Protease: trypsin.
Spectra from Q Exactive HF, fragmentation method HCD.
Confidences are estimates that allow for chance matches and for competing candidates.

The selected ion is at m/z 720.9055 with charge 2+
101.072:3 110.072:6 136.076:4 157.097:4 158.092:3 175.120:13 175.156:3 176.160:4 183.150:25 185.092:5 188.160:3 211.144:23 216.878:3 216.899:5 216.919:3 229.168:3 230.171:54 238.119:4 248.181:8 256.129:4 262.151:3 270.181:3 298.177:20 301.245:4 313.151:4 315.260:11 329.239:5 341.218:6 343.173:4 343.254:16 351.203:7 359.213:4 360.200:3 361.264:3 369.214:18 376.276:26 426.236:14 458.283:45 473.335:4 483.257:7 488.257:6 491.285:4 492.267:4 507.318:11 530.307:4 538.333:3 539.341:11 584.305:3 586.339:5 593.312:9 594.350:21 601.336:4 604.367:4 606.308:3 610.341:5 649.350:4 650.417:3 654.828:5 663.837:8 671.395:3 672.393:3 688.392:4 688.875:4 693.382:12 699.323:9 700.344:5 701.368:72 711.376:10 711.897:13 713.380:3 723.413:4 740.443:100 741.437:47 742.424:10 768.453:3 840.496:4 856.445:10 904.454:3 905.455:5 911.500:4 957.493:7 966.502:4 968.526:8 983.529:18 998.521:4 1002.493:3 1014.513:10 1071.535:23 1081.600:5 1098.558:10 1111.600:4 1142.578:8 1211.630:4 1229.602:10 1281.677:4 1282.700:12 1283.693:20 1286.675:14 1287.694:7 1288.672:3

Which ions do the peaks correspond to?
immonium Q 101.072
y(1)-17 158.092
y(1) 175.120
intact tag 230.171
a(1) 315.260
y(3)-17 343.173
b(1) 343.254
y(3) 360.200
b(2) 458.283
y(9)-18^2 483.257
y(9)^2 492.267
y(5) 530.307
b(3) 586.339
b(4) 701.368
parent-18^2 711.897
y(7)-17 723.413
y(7) 740.443
b(6) 911.500
y(9)-17 966.502
b(7) 968.526
y(9) 983.529
b(8) 1081.600
y(10) 1098.558

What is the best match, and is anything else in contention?
[TMT6plex]-IN[Deamidated]QDPLGIQGR
Confidence: firm

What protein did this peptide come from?
Alpha-N-acetylgalactosaminidase (Naga, Q66H12), residues 305 to 315; it is shared, with other genes numbering 1.

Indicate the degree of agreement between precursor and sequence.
Against the calculated m/z of 720.9040, the error is +2.0 ppm.